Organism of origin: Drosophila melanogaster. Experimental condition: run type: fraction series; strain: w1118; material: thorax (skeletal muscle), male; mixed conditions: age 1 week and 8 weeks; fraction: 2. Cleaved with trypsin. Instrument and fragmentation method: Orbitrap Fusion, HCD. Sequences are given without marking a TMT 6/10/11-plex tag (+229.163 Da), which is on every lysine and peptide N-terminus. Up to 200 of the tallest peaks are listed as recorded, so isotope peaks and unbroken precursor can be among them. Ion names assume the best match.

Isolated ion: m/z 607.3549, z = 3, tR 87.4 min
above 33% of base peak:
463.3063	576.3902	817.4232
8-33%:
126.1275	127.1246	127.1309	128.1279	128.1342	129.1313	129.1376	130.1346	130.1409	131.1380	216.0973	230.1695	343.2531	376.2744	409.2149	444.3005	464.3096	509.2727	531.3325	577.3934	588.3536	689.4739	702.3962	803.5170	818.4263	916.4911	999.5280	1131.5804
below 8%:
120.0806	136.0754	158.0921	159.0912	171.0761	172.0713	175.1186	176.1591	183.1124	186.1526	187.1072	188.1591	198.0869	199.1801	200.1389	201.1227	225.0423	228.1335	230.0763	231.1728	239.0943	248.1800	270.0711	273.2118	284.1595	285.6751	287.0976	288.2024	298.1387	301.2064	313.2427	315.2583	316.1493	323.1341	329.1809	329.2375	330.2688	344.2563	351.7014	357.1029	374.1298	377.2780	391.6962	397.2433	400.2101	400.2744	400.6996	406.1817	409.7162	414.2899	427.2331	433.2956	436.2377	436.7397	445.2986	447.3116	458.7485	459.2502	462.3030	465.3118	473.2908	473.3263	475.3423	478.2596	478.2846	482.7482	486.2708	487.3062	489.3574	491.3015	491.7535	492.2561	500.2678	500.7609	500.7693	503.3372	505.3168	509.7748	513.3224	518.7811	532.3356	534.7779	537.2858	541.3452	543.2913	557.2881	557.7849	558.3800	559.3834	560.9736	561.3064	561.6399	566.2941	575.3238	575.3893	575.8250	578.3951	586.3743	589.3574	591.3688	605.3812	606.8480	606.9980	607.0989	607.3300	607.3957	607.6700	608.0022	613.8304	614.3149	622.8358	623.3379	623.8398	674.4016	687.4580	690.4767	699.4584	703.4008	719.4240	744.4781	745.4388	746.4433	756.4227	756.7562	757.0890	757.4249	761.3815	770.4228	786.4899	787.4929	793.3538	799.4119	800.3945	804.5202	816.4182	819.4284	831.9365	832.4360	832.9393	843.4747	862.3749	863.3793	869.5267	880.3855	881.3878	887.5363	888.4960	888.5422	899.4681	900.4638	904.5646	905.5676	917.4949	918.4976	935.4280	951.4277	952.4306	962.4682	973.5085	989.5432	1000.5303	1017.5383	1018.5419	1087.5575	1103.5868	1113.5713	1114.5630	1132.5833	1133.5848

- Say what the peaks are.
  126.1275 tag reporter; 127.1246 tag reporter; 127.1309 tag reporter; 128.1279 tag reporter; 128.1342 tag reporter; 129.1313 tag reporter; 129.1376 tag reporter; 130.1346 tag reporter; 130.1409 tag reporter; 131.1380 tag reporter; 172.0713 GN internal; 183.1124 VT-H2O internal; 198.0869 TN-H2O internal; 200.1389 NL-CO internal; 201.1227 VT internal; 216.0973 TN internal; 228.1335 NL internal; 230.0763 ND internal; 230.1695 intact tag; 231.1728 intact tag isotope; 287.0976 GND internal; 298.1387 DVT-H2O internal; 315.2583 a1; 316.1493 DVT internal; 329.1809 TNL internal; 343.2531 b1; 344.2563 b1 isotope; 374.1298 SGND internal; 376.2744 y1; 377.2780 y1 isotope; 444.3005 b2; 445.2986 y2-H2O; 463.3063 y2; 464.3096 y2 isotope; 465.3118 y2 2nd isotope; 503.3372 a3; 513.3224 b3-H2O; 531.3325 b3; 532.3356 b3 isotope; 558.3800 y3-H2O; 559.3834 y3-H2O isotope; 576.3902 y3; 577.3934 y3 isotope; 578.3951 y3 2nd isotope; 588.3536 b4; 589.3574 b4 isotope; 674.4016 a5; 689.4739 y4; 690.4767 y4 isotope; 702.3962 b5; 703.4008 b5 isotope; 786.4899 y5-NH3; 787.4929 y5-NH3 isotope; 799.4119 b6-H2O; 800.3945 b6-NH3; 803.5170 y5; 804.5202 y5 isotope; 817.4232 b6; 818.4263 b6 isotope; 819.4284 b6 2nd isotope; 887.5363 y6-NH3; 888.4960 a7; 888.5422 y6-NH3 isotope; 899.4681 b7-NH3; 900.4638 b7-NH3 isotope; 904.5646 y6; 905.5676 y6 isotope; 916.4911 b7; 917.4949 b7 isotope; 918.4976 b7 2nd isotope; 989.5432 a8; 999.5280 b8-H2O; 1000.5303 b8-H2O isotope; 1017.5383 b8; 1018.5419 b8 isotope; 1103.5868 a9; 1113.5713 b9-H2O; 1131.5804 b9; 1132.5833 b9 isotope; 1133.5848 b9 2nd isotope

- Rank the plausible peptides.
  ITSGNDVTNLLSK (prob. 99%)

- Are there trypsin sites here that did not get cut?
  None.